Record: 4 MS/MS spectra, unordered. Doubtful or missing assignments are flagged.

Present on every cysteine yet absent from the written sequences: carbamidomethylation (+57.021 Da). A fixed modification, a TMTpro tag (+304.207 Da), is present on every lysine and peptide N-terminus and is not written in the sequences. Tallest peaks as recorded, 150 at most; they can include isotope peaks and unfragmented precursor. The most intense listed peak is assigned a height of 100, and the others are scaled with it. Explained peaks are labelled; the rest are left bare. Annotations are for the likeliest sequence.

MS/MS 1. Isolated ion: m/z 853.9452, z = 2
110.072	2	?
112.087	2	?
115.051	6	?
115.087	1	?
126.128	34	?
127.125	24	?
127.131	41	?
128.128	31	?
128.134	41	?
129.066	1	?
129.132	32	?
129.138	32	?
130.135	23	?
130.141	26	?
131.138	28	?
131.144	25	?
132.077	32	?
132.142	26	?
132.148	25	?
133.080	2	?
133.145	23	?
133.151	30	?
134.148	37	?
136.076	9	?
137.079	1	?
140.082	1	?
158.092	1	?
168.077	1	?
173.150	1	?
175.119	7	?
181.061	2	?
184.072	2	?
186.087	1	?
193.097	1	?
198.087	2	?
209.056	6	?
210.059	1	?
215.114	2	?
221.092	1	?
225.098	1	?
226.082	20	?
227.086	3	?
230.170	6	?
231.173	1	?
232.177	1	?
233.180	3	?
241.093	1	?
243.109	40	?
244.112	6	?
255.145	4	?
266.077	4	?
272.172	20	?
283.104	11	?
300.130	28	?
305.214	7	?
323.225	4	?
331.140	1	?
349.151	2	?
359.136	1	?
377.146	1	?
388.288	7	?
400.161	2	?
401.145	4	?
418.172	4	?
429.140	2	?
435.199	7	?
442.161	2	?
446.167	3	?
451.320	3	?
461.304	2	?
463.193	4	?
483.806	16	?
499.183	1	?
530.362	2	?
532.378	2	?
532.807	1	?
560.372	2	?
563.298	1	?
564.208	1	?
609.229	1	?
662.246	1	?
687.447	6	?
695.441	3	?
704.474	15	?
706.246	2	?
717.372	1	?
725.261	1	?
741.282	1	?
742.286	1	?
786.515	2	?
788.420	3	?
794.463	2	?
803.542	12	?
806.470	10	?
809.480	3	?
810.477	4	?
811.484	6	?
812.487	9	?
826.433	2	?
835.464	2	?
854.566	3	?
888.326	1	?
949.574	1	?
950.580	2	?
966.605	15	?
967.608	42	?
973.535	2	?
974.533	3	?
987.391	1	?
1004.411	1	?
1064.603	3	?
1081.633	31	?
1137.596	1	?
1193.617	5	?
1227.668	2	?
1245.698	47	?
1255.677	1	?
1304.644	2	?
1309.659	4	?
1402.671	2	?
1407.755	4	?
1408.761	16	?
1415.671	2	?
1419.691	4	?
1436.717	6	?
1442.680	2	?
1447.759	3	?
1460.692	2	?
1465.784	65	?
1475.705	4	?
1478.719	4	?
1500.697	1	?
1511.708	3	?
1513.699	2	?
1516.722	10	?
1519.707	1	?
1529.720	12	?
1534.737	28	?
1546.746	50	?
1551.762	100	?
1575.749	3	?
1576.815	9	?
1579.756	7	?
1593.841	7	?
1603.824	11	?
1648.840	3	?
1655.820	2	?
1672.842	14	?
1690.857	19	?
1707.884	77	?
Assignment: none found

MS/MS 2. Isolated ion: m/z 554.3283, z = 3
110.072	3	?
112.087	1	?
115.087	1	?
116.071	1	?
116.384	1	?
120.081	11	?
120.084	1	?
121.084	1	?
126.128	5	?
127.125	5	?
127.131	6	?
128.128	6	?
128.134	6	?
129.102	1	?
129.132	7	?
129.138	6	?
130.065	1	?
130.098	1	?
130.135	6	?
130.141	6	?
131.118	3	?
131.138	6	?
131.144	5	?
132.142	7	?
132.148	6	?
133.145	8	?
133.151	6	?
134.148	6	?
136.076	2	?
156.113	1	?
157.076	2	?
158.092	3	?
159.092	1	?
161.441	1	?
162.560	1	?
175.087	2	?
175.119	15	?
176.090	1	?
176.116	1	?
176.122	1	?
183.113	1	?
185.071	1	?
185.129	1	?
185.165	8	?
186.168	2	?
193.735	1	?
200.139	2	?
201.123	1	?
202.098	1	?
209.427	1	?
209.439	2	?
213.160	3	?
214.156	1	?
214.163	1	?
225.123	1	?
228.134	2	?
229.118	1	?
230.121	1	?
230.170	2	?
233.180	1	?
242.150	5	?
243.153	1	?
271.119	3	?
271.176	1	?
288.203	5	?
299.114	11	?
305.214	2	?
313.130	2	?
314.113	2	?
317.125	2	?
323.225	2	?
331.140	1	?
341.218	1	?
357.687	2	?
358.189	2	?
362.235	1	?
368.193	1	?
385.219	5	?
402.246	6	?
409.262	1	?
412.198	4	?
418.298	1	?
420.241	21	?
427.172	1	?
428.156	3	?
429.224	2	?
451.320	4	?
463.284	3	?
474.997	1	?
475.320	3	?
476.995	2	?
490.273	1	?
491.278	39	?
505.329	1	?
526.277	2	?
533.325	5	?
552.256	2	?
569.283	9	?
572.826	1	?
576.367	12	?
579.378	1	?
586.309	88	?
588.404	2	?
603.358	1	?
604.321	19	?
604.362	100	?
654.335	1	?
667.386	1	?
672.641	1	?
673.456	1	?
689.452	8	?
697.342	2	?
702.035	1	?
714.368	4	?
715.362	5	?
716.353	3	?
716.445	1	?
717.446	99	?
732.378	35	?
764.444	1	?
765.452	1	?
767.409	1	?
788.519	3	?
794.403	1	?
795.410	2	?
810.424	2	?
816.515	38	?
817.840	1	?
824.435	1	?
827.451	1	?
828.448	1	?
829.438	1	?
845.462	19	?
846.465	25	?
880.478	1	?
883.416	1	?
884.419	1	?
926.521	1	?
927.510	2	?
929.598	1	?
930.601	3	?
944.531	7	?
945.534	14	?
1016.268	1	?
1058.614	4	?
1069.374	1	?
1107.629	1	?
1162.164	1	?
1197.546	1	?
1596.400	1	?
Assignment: unknown

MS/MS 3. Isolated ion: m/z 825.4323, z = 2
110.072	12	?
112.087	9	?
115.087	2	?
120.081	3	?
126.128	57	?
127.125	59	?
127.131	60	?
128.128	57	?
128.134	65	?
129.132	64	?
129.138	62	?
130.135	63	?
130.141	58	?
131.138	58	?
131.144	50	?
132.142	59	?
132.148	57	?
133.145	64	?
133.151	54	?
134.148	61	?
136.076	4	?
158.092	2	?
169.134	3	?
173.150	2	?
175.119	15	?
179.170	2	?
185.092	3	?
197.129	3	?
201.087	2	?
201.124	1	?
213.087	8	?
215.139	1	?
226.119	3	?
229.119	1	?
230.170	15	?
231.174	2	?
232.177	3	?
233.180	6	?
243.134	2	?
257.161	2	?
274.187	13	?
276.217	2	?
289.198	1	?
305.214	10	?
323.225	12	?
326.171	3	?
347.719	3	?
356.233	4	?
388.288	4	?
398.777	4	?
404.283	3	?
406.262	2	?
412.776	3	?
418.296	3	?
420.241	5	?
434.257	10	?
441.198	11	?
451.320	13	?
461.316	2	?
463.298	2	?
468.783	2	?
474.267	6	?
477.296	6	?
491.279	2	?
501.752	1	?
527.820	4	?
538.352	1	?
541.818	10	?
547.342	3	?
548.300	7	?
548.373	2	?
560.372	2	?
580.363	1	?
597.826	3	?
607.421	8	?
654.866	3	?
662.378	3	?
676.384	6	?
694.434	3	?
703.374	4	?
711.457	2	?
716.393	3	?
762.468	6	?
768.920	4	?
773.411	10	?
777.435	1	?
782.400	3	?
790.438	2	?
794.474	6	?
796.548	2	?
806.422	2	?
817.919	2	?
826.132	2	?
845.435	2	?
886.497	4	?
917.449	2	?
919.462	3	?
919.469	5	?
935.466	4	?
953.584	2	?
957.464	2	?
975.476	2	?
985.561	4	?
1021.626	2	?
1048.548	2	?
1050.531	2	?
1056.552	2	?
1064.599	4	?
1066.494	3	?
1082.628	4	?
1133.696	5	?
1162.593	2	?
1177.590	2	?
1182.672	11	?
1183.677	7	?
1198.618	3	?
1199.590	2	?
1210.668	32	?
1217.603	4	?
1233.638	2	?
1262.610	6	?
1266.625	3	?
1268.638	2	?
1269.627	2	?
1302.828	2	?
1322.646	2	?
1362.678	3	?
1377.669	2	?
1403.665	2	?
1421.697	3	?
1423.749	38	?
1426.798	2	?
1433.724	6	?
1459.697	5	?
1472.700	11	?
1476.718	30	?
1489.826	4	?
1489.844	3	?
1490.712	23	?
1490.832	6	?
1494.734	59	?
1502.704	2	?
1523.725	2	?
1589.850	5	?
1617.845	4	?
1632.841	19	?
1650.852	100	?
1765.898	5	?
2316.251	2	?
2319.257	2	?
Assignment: not identified

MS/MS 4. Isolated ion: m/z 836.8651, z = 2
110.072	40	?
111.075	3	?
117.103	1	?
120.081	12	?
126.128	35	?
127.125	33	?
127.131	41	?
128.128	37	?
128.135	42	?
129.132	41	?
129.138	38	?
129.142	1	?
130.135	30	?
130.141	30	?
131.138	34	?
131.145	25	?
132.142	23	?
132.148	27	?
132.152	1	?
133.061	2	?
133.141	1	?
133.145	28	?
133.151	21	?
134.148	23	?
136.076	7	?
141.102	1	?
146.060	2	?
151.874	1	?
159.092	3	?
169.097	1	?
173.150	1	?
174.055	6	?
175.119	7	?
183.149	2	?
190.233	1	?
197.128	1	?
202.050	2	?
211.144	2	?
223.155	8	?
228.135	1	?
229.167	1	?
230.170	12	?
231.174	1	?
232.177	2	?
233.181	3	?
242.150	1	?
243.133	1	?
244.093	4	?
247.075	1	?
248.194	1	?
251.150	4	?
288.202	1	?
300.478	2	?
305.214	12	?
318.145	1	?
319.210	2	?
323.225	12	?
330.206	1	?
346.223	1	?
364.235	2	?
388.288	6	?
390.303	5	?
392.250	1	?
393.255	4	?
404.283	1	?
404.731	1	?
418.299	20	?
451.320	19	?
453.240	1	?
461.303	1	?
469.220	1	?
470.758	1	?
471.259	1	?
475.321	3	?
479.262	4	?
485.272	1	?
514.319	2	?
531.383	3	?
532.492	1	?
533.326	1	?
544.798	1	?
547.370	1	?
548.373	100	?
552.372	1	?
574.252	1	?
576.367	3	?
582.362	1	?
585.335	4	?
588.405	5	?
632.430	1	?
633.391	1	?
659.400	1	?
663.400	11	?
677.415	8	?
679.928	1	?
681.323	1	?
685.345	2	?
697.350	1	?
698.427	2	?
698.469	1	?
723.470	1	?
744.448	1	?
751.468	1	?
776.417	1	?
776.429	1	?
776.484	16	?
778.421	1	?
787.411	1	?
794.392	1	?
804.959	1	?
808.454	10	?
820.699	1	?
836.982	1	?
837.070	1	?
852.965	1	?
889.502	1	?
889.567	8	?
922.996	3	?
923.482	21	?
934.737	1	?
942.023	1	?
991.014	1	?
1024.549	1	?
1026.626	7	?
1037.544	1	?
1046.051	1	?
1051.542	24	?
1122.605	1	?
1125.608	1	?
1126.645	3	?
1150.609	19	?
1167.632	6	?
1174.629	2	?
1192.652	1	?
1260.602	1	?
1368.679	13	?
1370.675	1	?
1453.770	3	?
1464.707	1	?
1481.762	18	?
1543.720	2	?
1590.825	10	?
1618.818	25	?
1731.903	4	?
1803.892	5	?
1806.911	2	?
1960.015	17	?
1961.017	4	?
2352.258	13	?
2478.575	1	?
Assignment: unidentified

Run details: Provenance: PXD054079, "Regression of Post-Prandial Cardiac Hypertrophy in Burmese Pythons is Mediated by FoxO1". In terms of species, the sample is from Python bivittatus. Digestion: trypsin. The instrument in this experiment was Q Exactive HF-X. Fragment peaks have been charge-reduced to 1+ wherever their charge could be determined.